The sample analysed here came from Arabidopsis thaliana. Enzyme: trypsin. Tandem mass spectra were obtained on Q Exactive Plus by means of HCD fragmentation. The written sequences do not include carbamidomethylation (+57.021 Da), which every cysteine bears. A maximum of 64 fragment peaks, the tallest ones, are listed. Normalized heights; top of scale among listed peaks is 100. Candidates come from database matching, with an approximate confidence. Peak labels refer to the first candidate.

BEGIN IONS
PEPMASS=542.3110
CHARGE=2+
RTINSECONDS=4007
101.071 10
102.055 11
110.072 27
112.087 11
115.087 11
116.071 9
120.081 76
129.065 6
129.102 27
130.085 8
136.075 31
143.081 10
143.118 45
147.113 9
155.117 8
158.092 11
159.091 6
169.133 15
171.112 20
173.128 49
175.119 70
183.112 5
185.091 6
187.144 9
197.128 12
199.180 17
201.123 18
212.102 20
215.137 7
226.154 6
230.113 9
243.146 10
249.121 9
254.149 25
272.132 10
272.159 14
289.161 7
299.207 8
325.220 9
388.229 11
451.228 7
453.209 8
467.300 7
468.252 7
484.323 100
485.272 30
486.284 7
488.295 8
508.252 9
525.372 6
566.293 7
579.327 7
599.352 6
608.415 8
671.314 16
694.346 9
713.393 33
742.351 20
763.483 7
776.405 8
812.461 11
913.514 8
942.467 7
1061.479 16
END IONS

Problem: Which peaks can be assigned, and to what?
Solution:
- 112.087: immonium R-17
- 143.118: a(2)
- 158.092: y(1)-17
- 171.112: b(2)
- 175.119: y(1)
- 254.149: b(3)-18
- 272.159: b(3)
- 467.300: y(4)-17
- 484.323: y(4)
- 485.272: b(5)
- 599.352: y(5)
- 713.393: y(6)
- 812.461: y(7)
- 913.514: y(8)

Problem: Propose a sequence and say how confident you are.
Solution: GLTVNDPVLR
Est. probability: 99%

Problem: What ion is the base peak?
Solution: m/z 484.323 is due to y(4), that is, the last 4 residues (PVLR), charge 1+.

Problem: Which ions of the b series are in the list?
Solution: b2, b3 and b5.

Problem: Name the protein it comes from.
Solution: V-type proton ATPase catalytic subunit A (VHA-A, O23654), residues 75 to 84.

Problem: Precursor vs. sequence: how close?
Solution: Theoretical m/z 542.3115; mass error -0.9 ppm.